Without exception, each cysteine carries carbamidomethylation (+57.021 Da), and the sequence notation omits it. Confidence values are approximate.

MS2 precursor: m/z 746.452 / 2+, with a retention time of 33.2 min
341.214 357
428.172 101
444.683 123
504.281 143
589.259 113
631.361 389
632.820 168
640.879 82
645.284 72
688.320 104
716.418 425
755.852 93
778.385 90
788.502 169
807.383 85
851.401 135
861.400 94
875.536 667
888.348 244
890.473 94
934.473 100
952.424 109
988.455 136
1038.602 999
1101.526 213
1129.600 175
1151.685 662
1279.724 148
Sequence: VLQLYSATILSKR (good)
Mods: none
Formula: C68H118N18O19
Backbone bonds with an ion: 5 of 12
Assignments:
341.214 357 b3
428.172 101 unknown
444.683 123 unknown
504.281 143 unknown
589.259 113 unknown
631.361 389 y11-H2O^2
632.820 168 unknown
640.879 82 unknown
645.284 72 unknown
688.320 104 unknown
716.418 425 unknown
755.852 93 unknown
778.385 90 unknown
788.502 169 y7
807.383 85 unknown
851.401 135 unknown
861.400 94 unknown
875.536 667 y8
888.348 244 unknown
890.473 94 unknown
934.473 100 unknown
952.424 109 unknown
988.455 136 unknown
1038.602 999 y9
1101.526 213 unknown
1129.600 175 unknown
1151.685 662 y10
1279.724 148 y11

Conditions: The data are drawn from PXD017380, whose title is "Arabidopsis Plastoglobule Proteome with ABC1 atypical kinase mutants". The sample was obtained from Arabidopsis thaliana. The sample: strain: Col-0; time: 2.5 weeks growth; medium: soil, 16 hour photoperiod. The digest was prepared with trypsin. The instrument in this experiment was Q Exactive.